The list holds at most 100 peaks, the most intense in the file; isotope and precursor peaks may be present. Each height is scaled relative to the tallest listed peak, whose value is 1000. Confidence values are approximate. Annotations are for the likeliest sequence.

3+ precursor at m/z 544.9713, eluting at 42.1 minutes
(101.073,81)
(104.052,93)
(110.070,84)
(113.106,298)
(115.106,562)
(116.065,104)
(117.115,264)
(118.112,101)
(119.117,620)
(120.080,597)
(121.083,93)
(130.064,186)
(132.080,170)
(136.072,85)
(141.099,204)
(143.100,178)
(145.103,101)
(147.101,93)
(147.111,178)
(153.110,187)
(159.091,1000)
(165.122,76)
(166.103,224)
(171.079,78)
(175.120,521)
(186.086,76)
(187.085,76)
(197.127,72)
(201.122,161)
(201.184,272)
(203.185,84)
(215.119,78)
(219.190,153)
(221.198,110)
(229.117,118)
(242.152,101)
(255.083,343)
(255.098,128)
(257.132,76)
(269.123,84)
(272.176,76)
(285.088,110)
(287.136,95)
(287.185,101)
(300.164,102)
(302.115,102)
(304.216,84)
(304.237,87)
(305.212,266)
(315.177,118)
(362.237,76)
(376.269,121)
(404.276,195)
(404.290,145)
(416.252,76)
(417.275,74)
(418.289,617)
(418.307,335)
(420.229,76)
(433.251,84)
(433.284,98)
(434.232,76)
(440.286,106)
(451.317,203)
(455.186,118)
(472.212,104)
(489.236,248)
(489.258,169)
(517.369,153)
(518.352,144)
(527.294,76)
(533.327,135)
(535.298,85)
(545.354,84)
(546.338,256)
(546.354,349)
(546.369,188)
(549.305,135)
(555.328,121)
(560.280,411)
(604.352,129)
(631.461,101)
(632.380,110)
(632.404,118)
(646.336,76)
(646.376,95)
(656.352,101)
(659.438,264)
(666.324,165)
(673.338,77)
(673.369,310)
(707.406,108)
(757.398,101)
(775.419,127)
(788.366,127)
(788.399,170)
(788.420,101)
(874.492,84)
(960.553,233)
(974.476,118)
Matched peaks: 101.07: imm(Q); 113.11: reporter ion; 115.11: reporter ion; 117.12: reporter ion; 118.11: reporter ion; 119.12: reporter ion; 159.09: imm(W); 175.12: y1+; 242.15: internal IAG; 287.14: y2-NH3+; 305.21: cleaved tag; 418.29: b1+; 472.21: y4-NH3+; 489.24: y4+; 518.35: a2+; 560.28: y5+; 631.46: a3+; 656.35: y6-NH3+; 659.44: b3+; 673.37: y6+; 788.40: y7+; 960.55: b5+; 974.48: y8+
Suggested sequence: [iTRAQ8plex]-LQLWDIAGQER
Match probability: 0.99
PTMs: an iTRAQ 8-plex tag on the N-terminus | Chemical formula: C66[13C]7H117N20[15N]O21 | Theoretical neutral mass: 1631.8938 Da | Cleavages seen: 7 of 10 | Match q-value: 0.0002 | Observed mass: 1631.892 Da

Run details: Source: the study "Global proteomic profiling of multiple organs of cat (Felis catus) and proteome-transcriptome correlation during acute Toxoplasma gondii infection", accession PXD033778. This one is from Felis catus. Experimental condition: time: 7 days post-infection. The digestion used trypsin. The instrument in this experiment was TripleTOF 5600.